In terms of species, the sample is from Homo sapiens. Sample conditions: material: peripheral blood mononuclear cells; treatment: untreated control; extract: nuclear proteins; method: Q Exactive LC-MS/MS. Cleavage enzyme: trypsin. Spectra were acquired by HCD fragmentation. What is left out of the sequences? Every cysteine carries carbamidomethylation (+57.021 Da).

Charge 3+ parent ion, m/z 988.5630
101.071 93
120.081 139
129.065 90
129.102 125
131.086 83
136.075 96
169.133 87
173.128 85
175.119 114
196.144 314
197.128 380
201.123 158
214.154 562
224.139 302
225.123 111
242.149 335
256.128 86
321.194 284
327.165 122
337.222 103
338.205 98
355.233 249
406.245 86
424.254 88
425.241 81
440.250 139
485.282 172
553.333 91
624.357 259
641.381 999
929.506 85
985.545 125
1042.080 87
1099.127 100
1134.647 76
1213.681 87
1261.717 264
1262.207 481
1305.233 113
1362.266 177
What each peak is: [(175.12, "y(1) +R"), (641.38, "y(5)"), (321.19, "y(5)++"), (985.55, "y(18)++"), (1042.08, "y(19)++ +I"), (1261.72, "y(24)++"), (1305.23, "y(25)++ +S"), (242.15, "b(2) +QL"), (355.23, "b(3) +L"), (624.36, "y(5)-NH3"), (224.14, "b(2)-H2O"), (225.12, "b(2)-NH3"), (337.22, "b(3)-H2O"), (338.21, "b(3)-NH3"), (424.25, "b(4)-H2O"), (425.24, "b(4)-NH3"), (101.07, "a(1)"), (214.15, "a(2)"), (169.13, "int. PV-CO"), (173.13, "int. LS-CO"), (197.13, "int. PV"), (201.12, "int. LS"), (256.13, "int. PGT"), (327.17, "int. PGTA"), (440.25, "int. PGTAL"), (553.33, "int. PGTALI"), (120.08, "Imm-F"), (1262.21, "y(24)++ iso1")]
Rank 1: QLLSPGTALILLEAQAASGFLLDPVRNR
Assignment confidence: strong, 90%
Modifications: none; Calculated mass: 2962.6604 Da; Cleavages seen: 7 of 27; From protein: Plectin (PLEC, Q15149); Protein positions: 2856-2883; Protein's organism: Homo sapiens; Order taken from the database: Q1-L2, P5-L9, L11-D23, P24-N27